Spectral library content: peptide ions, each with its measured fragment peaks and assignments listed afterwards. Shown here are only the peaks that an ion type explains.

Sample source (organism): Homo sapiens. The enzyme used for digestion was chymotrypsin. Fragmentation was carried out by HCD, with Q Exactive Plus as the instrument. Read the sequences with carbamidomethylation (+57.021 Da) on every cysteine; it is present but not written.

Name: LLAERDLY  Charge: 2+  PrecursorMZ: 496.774
102.055 5 imm. E
136.076 19 imm. Y
182.081 18 y1
199.180 67 a2
227.175 17 b2
472.216 4 internal-AERD
566.293 5 y4
695.334 11 y5
698.382 8 b6
766.372 100 y6
811.459 5 b7
879.455 22 y7
Estimated confidence: 99%

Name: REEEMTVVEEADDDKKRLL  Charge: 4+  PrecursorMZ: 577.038
102.055 17 imm. E
104.053 21 imm. M
132.102 18 y1
173.128 17 internal-TV-CO
201.123 29 internal-TV
229.118 27 internal-VE
379.660 25 b6-H2O^2+
388.665 11 b6^2+
401.286 8 y3
415.194 21 b3
429.191 11 b7-H2O^2+
444.270 11 y7^2+
501.783 8 y8^2+
529.381 12 y4
537.300 36 y9^2+
544.235 51 b4
592.818 18 y10-H2O^2+
601.821 50 y10^2+
657.335 46 y11-H2O^2+
657.473 15 y5
666.343 91 y11^2+
675.276 35 b5
706.872 10 y12-H2O^2+
715.877 100 y12^2+
758.310 52 b6-H2O
765.410 21 y13^2+
772.504 9 y6
776.323 54 b6
815.931 12 y14^2+
847.394 17 a7
875.388 45 b7
887.523 10 y7
1002.558 9 y8
Estimated confidence: 99%

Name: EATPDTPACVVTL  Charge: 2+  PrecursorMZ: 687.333
102.055 9 a1
132.102 22 y1
133.043 13 imm. C(cam)
173.092 10 a2
183.076 6 b2-H2O
201.087 22 b2
215.139 17 y2-H2O
233.149 100 y2
284.124 18 b3-H2O
296.123 10 internal-TPD-H2O
302.134 12 b3
314.134 32 internal-TPD
329.127 20 internal-PAC
428.194 28 internal-PACV
482.222 9 internal-PDTPA
527.265 28 internal-PACVV
597.249 20 b6-H2O
615.260 9 b6
628.313 11 internal-PACVVT
642.251 9 internal-PDTPAC
759.412 8 y7
765.340 8 b8-H2O
783.353 7 b8
925.364 7 b9-H2O
943.372 13 b9
1024.436 11 b10-H2O
1042.448 14 b10
Estimated confidence: 99%

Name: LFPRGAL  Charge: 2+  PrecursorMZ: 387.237
120.081 56 imm. F
132.102 10 y1
233.165 41 a2
254.161 9 internal-PR
257.160 15 y5^2+
260.161 1 y3
261.160 6 b2
330.696 1 y6^2+
382.219 3 internal-PRGA
399.235 2 y4-NH3
416.262 3 y4
496.287 5 y5-NH3
513.314 100 y5
642.378 2 b6
660.383 6 y6
Estimated confidence: 90%
Lower-ranked matches: LFPRIGA - 5%

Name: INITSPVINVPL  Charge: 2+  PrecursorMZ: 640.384
132.102 3 y1
169.133 4 internal-PV-CO
186.124 2 internal-NV-CO
197.128 5 internal-PV
200.140 2 a2
214.118 3 internal-NV
228.134 18 b2
229.154 100 y2
284.162 2 internal-SPV
310.211 4 y3-H2O
311.171 3 internal-NVP
327.202 4 internal-VIN
341.218 4 b3
385.206 2 internal-TSPV
416.211 2 internal-NITS
424.254 10 b4-H2O
442.264 2 b4
511.285 3 b5-H2O
523.324 10 internal-PVINV
529.295 2 b5
708.398 2 b7-NH3
725.417 5 b7
Estimated confidence: 99%